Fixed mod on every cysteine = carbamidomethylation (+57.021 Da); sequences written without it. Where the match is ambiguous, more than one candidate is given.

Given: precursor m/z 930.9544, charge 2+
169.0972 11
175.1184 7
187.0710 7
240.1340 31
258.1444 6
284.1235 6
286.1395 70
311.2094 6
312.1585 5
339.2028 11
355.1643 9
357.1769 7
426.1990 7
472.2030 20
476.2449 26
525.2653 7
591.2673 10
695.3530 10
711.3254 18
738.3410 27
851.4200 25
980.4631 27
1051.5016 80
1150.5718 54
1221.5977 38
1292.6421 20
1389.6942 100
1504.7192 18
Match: ADVADPAAVAELFDTAER - 99%
PTMs: none | Monoisotopic mass: 1859.8901 Da | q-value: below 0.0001 | Protein match: 3-oxoacyl-[acyl-carrier-protein] reductase (RAM_15285, A0A9R0NVY7)
Peak annotations: 169.0972 is int(PA), 175.1184 is y1, 187.0710 is b2, 240.1340 is int(PAA), 258.1444 is a3, 284.1235 is int(ADP), 286.1395 is b3, 339.2028 is int(PAAV), 357.1769 is b4, 472.2030 is b5, 476.2449 is y4, 591.2673 is y5, 695.3530 is y13 2+, 711.3254 is b8, 738.3410 is y6, 851.4200 is y7, 980.4631 is y8, 1051.5016 is y9, 1150.5718 is y10, 1221.5977 is y11, 1292.6421 is y12, 1389.6942 is y13, 1504.7192 is y14

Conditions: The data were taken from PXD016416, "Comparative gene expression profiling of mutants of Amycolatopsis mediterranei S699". Sample source (organism): Amycolatopsis mediterranei S699. The digest was prepared with trypsin. Recorded on Q Exactive.